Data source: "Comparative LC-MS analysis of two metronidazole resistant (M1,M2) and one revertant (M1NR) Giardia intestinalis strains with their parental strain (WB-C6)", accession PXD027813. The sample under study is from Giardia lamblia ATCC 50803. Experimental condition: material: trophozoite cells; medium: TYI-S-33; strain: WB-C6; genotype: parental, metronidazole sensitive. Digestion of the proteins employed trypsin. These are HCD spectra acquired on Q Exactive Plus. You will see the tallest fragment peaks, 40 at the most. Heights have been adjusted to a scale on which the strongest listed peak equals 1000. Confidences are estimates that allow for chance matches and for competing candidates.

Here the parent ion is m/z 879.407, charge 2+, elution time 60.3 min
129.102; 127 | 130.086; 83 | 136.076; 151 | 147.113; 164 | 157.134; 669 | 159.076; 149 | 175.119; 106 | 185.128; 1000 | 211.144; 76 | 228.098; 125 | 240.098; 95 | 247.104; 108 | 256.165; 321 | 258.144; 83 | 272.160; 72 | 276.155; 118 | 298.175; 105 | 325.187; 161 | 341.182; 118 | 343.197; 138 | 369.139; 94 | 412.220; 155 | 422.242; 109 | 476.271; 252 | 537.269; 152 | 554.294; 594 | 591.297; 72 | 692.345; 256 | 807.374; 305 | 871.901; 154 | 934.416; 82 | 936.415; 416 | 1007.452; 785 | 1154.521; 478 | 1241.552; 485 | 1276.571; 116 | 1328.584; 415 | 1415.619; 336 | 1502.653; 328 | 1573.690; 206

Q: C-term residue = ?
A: Lysine, written K.

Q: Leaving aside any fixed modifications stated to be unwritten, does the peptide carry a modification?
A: None to report.

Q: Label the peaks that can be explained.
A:
| m/z | ion |
|---|---|
| 147.113 | y1 +K |
| 276.155 | y2 +E |
| 476.271 | y4 +SL |
| 591.297 | y5 +D |
| 692.345 | y6 +T |
| 807.374 | y7 +D |
| 936.415 | y8 +E |
| 1007.452 | y9 +A |
| 1154.521 | y10 +F |
| 1241.552 | y11 +S |
| 1328.584 | y12 +S |
| 1415.619 | y13 +S |
| 1502.653 | y14 +S |
| 1573.690 | y15 +A |
| 185.128 | b2 +AL |
| 256.165 | b3 +A |
| 343.197 | b4 +S |
| 129.102 | y1-H2O |
| 130.086 | y1-NH3 |
| 258.144 | y2-H2O |
| 325.187 | b4-H2O |
| 412.220 | b5-H2O |
| 157.134 | a2 |
| 159.076 | int(AS) |
| 272.160 | int(LAS) |

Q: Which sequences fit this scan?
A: ALASSSSFAEDTDSLEK, 99%